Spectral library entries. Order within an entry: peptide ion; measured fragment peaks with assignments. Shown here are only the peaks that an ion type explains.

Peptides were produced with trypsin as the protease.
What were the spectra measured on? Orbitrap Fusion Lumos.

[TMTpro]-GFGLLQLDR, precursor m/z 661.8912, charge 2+
175.118	100	y(1)
273.118	15	y(2)-NH3
290.144	7	y(2)
305.214	25	tag ion
362.235	16	b(1)
386.202	13	y(3)-NH3
403.228	11	y(3)
509.303	10	b(2)
514.258	7	y(4)-NH3
531.283	12	y(4)
566.324	28	b(3)
644.370	7	y(5)
651.411	13	a(4)
679.408	70	b(4)
757.453	9	y(6)
792.494	40	b(5)
814.475	16	y(7)
920.554	28	b(6)
961.543	7	y(8)
1148.654	25	b(8)
Posterior probability: 99%

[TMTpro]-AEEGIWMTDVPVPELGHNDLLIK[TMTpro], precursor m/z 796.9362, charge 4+
159.091	34	imm W
169.133	7	internal VP-CO
197.128	4	internal VP
227.102	4	internal PE
290.132	4	internal WM-CO
318.127	4	internal WM
330.111	3	internal MTD-H2O
340.186	4	internal PEL
348.122	5	internal MTD
376.251	2	b(1)
423.223	3	internal PVPE
451.319	19	y(1)
505.293	4	b(2)
534.200	5	internal WMTD
534.264	4	internal PELGH
564.404	21	y(2)
578.853	3	y(7)²⁺
634.332	7	b(3)
663.905	5	y(9)²⁺
677.487	11	y(3)
691.357	32	b(4)
767.947	3	y(11)-H2O²⁺
768.445	4	y(11)-NH3²⁺
776.446	16	a(5)
776.953	57	y(11)²⁺
786.431	4	b(5)-H2O
790.569	7	y(4)
804.440	100	b(5)
866.501	4	y(13)-NH3²⁺
875.013	20	y(13)²⁺
875.514	30	y(13)²⁺+i
905.592	7	y(5)
924.551	4	y(14)²⁺
925.048	5	y(14)²⁺+i
962.525	4	a(6)
990.516	22	b(6)
1019.637	8	y(6)
1121.567	3	b(7)
1156.703	4	y(7)
1213.720	5	y(8)
1337.643	5	b(9)
1552.893	4	y(11)
Posterior probability: 99%

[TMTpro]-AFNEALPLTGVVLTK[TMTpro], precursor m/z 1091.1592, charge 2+
294.180	2	internal PLT-H2O
305.214	7	tag ion
312.191	3	internal PLT
348.256	6	a(1)
369.213	5	internal PLTG
376.251	24	b(1)
451.319	26	y(1)
468.280	8	internal PLTGV
495.324	6	a(2)
523.319	13	b(2)
552.366	26	y(2)
567.349	8	internal PLTGVV
637.361	12	b(3)
665.451	37	y(3)
738.409	6	a(4)
764.518	26	y(4)
766.403	33	b(4)
809.446	7	a(5)
837.441	84	b(5)
920.608	14	y(6)
922.531	14	a(6)
933.499	4	b(6)-NH3
950.524	100	b(6)
1021.653	13	y(7)
1047.579	2	b(7)
1082.155	5	parent-H2O²⁺
1160.658	8	b(8)
1213.780	6	y(9)-H2O
1231.791	68	y(9)
1243.703	3	b(9)-H2O
1261.718	4	b(9)
1318.727	5	b(10)
1344.873	9	y(10)
1415.922	4	y(11)
1417.794	7	b(11)
1516.864	6	b(12)
Posterior probability: 99%

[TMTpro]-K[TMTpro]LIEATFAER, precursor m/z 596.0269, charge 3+
175.118	100	y(1)
305.215	29	tag ion
369.260	45	b(1)²⁺
425.804	31	b(2)²⁺
482.345	35	b(3)²⁺
522.268	15	y(4)
546.868	34	b(4)²⁺
582.385	29	b(5)²⁺
623.315	12	y(5)
623.904	26	b(6)-H2O²⁺
632.909	70	b(6)²⁺
694.350	61	y(6)
697.441	17	b(7)-H2O²⁺
706.447	20	b(7)²⁺
741.960	24	b(8)²⁺
823.389	48	y(7)
936.473	29	y(8)
1049.558	57	y(9)
Posterior probability: 99%

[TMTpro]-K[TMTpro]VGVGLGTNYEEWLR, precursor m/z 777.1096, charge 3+
175.119	76	y(1)
305.214	49	tag ion
369.262	54	b(1)²⁺
447.307	47	b(3)²⁺
474.281	66	y(3)
496.840	61	b(4)²⁺
525.350	81	b(5)²⁺
581.894	35	b(6)²⁺
603.324	56	y(4)
610.405	30	b(7)²⁺
717.947	51	b(9)²⁺
771.439	46	parent-NH3³⁺
864.002	38	b(11)²⁺
895.429	22	y(6)
928.524	54	b(12)²⁺
1167.538	73	y(9)
1280.629	19	y(10)
1281.627	20	y(10)+i
1337.646	93	y(11)
1338.648	100	y(11)+i
1436.719	18	y(12)
1437.713	20	y(12)+i
1493.737	82	y(13)
1494.740	94	y(13)+i
1592.801	61	y(14)
1593.807	91	y(14)+i
Posterior probability: 99%

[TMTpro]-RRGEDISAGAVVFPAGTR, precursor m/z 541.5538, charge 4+
120.081	30	imm F
141.102	3	internal PA-CO
169.097	3	internal PA
175.119	4	y(1)
226.118	1	internal PAG
251.142	26	y(5)²⁺
306.840	2	b(5)³⁺
316.162	3	y(3)-NH3
324.676	5	y(6)²⁺
327.166	2	internal PAGT
333.188	10	y(3)
387.198	1	y(4)-NH3
404.224	22	y(4)
416.232	10	b(9)³⁺
439.911	7	b(10)³⁺
459.757	29	b(5)²⁺
484.249	8	y(5)-NH3
501.277	90	y(5)
516.302	3	b(6)²⁺
559.814	4	b(7)²⁺
595.334	3	b(8)²⁺
623.844	46	b(9)²⁺
648.345	31	y(6)
650.850	12	b(10)-NH3²⁺
659.362	100	b(10)²⁺
700.386	7	b(11)-NH3²⁺
708.897	68	b(11)²⁺
747.413	14	y(7)
758.431	15	b(12)²⁺
831.960	3	b(13)²⁺
846.487	1	y(8)
918.503	1	b(5)
1300.690	1	b(10)-NH3
1301.694	2	b(10)-NH3+i
Posterior probability: 99%